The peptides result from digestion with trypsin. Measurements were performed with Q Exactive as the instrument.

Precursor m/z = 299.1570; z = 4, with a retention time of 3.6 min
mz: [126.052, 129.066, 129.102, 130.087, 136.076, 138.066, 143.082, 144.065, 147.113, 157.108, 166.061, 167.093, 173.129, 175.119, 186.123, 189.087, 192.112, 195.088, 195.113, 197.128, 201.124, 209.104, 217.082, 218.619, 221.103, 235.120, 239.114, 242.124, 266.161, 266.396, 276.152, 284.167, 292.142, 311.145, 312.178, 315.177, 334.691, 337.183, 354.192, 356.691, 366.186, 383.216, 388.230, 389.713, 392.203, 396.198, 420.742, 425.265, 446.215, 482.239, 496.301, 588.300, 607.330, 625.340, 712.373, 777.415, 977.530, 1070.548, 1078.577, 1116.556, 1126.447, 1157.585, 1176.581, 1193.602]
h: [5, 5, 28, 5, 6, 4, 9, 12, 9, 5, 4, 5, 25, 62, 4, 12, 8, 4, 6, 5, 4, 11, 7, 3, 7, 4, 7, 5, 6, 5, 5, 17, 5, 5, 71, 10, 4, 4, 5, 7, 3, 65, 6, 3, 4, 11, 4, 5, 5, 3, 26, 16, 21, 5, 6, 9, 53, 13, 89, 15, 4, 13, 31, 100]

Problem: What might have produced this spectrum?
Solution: DTHKSEIAHR (99%)

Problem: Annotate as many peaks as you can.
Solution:
175.119: y_1 +R
312.178: y_2 +H
383.216: y_3 +A
192.112: y_3++
496.301: y_4 +I
625.340: y_5 +E
712.373: y_6 +S
356.691: y_6++
420.742: y_7++ +K
977.530: y_8 +H
1078.577: y_9 +T
217.082: b_2 +DT
482.239: b_4 +HK
157.108: y_1-H2O
366.186: y_3-NH3
607.330: y_5-H2O
189.087: a_2
1193.602: precursor
209.104: AH internal
221.103: TH-H2O internal
239.114: TH internal
266.161: HK internal

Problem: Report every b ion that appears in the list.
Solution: b2 and b4.

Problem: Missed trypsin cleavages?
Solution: Yes, 1: after K4.

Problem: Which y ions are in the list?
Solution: y1, y2, y3, y4, y5, y6, y7, y8 and y9.

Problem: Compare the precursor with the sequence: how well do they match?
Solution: Taking 299.1560 as the calculated m/z, the error equals +3.4 ppm.